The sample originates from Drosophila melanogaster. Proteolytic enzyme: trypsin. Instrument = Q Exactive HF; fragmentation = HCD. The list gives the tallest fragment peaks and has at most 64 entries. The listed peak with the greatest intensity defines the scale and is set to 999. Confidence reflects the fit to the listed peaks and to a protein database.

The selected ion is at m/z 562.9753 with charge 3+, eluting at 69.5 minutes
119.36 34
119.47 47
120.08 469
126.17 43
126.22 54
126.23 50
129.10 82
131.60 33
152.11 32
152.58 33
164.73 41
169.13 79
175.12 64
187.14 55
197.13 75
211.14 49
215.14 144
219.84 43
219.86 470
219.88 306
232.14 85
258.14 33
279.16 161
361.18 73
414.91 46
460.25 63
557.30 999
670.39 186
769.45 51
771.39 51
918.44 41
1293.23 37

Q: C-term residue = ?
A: Arginine (R)

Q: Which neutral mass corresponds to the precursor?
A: First m/z − 1.00728, then × 3: 1685.904 Da.

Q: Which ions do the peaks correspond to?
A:
175.12: y1
232.14: y2
361.18: y3
460.25: y4
557.30: y5
279.16: y5++
670.39: y6
769.45: y7
771.39: b8
215.14: a2
169.13: internal PV-CO
197.13: internal PV
211.14: internal LP
120.08: imm F

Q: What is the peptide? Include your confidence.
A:
* IEGETLAGFVLPVEGR 99%

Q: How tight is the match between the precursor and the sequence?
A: Computed m/z 562.9736, giving +3.1 ppm error.

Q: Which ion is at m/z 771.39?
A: Ion b8 is the peak at m/z 771.39: the first 8 residues (IEGETLAG), charge 1+.

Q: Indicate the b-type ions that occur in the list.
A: b8.

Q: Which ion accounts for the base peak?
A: At m/z 557.30: y5, corresponding to the last 5 residues (PVEGR), charge 1+.